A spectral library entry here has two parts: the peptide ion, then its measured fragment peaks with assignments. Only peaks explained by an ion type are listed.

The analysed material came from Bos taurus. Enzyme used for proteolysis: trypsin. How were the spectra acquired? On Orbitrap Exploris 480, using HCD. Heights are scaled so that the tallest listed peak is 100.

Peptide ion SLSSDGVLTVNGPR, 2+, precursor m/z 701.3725
147.076 4 SS-CO internal
155.081 6 GP internal
157.061 5 SS-H2O internal
173.128 100 a2
175.071 5 SS internal
175.119 10 y1
187.144 5 LT-CO internal
201.123 47 b2
215.139 5 LT internal
270.145 9 b3-H2O
288.155 10 b3
329.194 8 y3
347.118 5 SSDG internal
357.177 4 b4-H2O
426.208 5 y4-NH3
443.236 14 y4
472.205 5 b5-H2O
529.224 6 b6-H2O
542.304 15 y5
643.352 50 y6
739.411 5 y7-NH3
756.436 98 y7
855.503 15 y8
912.526 60 y9
1027.553 30 y10
1114.586 31 y11
1183.608 6 y12-H2O
1201.617 55 y12
How sure: 99%

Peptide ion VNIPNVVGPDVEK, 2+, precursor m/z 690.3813
129.102 39 y1-H2O
130.086 7 y1-NH3
147.113 12 y1
186.123 8 a2
197.092 12 b2-NH3
212.103 18 PN internal
214.118 100 b2
258.145 4 y2-H2O
276.155 3 y2
311.171 19 PNV internal
327.202 5 b3
375.222 3 y3
410.240 6 PNVV internal
527.282 14 y10++
583.822 3 y11++
587.304 12 y5
644.325 39 y6
743.393 26 y7
842.463 10 y8
956.504 10 y9
1053.557 64 y10
1166.631 3 y11
How sure: 99%

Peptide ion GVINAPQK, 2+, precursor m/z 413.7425
129.102 100 a2
130.086 5 y1-NH3
141.102 5 AP-CO internal
147.113 7 y1
157.097 17 b2
158.092 2 NA-CO internal
169.097 3 AP internal
185.165 4 VI-CO internal
186.087 2 NA internal
198.123 3 PQ-CO internal
200.139 2 IN-CO internal
213.159 1 VI internal
226.118 20 PQ internal
228.134 8 IN internal
257.161 3 y2-H2O
258.144 5 y2-NH3
270.180 1 b3
275.171 4 y2
283.140 4 NAP internal
297.155 2 APQ internal
299.171 3 INA internal
335.697 2 y6++
354.213 4 y3-H2O
355.195 2 y3-NH3
372.223 56 y3
425.251 3 y4-H2O
443.260 20 y4
540.277 10 y5-NH3
557.304 29 y5
653.362 4 y6-NH3
670.388 36 y6
How sure: 99%

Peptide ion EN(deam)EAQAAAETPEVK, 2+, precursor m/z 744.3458
129.102 24 y1-H2O
130.086 8 y1-NH3
147.113 20 y1
183.076 7 EA-H2O internal
200.103 22 AQ internal
201.087 17 EA internal
217.082 8 a2
227.066 25 b2-H2O
227.102 15 PE internal
245.077 26 b2
246.181 25 y2
271.139 7 AQA internal
316.113 11 N(deam)EA internal
326.171 16 PEV internal
343.161 37 AAAE internal
356.108 51 b3-H2O
374.118 15 b3
427.145 28 b4-H2O
444.172 12 N(deam)EAQ internal
445.154 7 b4
472.276 100 y4
513.266 8 y10-H2O++
555.202 14 b5-H2O
573.324 36 y5
626.241 16 b6-H2O
702.367 21 y6
773.404 49 y7
844.440 69 y8
915.477 93 y9
1026.512 22 y10-NH3
1043.535 24 y10
1114.573 27 y11
How sure: 98%

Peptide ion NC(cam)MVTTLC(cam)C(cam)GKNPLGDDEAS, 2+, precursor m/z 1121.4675
245.077 10 DE internal
247.086 7 a2
258.053 6 b2-NH3
275.081 100 b2
346.154 8 C(cam)GK internal
360.103 6 DDE internal
378.127 7 a3
383.193 7 PLGD internal
389.095 6 b3-NH3
406.121 79 b3
417.126 5 GDDE internal
477.193 5 a4
488.161 12 b4-NH3
498.219 10 PLGDD internal
505.190 26 b4
588.228 5 b5-H2O
606.238 6 b5
627.261 6 PLGDDE internal
689.275 6 b6-H2O
785.336 8 y8-H2O
802.363 7 b7-H2O
803.343 46 y8
917.387 10 y9
1102.503 11 y11
1262.532 7 y12
1325.546 5 b11
1404.559 4 y13-H2O
1405.536 6 y13-NH3
1422.563 23 y13
1439.590 13 b12
1535.644 8 y14
1536.646 9 b13
1632.701 5 b14-NH3
1636.694 7 y15
1649.736 5 b14
1737.744 11 y16
1836.815 4 y17
How sure: 99%